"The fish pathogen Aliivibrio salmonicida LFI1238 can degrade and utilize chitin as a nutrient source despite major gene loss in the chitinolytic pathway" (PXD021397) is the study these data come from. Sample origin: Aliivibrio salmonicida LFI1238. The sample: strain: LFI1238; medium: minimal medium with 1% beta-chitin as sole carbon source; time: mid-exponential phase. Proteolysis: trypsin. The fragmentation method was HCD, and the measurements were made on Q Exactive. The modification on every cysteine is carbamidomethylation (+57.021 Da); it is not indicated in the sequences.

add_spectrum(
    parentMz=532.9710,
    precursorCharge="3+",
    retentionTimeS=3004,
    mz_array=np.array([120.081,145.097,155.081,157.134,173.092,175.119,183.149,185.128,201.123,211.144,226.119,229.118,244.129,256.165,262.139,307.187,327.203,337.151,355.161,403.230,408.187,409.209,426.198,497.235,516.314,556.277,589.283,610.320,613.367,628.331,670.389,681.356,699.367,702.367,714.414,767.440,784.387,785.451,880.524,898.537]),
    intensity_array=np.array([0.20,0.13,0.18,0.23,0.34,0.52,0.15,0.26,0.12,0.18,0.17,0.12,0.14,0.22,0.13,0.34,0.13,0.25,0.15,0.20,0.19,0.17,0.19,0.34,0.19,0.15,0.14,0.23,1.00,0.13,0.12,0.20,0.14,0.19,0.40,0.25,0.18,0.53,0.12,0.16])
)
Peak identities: 175.119 y1 +R, 403.230 y3 +LD, 516.314 y4 +L, 613.367 y5 +P, 307.187 y5++, 714.414 y6 +T, 785.451 y7 +A, 898.537 y8 +I, 628.331 b7, 699.367 b8 +A, 767.440 y7-H2O, 880.524 y8-H2O, 355.161 b4-H2O, 426.198 b5-H2O, 497.235 b6-H2O, 610.320 b7-H2O, 681.356 b8-H2O, 173.092 a2, 244.129 a3, 157.134 int(AL-CO), 183.149 int(PL-CO), 185.128 int(AL), 201.123 int(LD-CO), 211.144 int(PL), 229.118 int(LD), 256.165 int(AAL), 327.203 int(AALA)
Shortlist: {"EAATAALAIATPLLDR": "99%"}
Modified residues: none
Formula: C70H121N19O23
Theoretical neutral mass: 1595.8883 Da
Mass error: +1.8 ppm
Bonds covered: 8 of 15
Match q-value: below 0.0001
Protein: Small ribosomal subunit protein bS20 (rpsT, B6EMY3)
Neutral mass: 1595.891 Da
Order not fixed by the main ion series: E1-L7, L14-D15
Looks chimeric with: KTTEEILDLFFDK [z=3] - 262.139 y2, 409.209 y3, 556.277 y4, 589.283 b5, 702.367 b6, 784.387 y6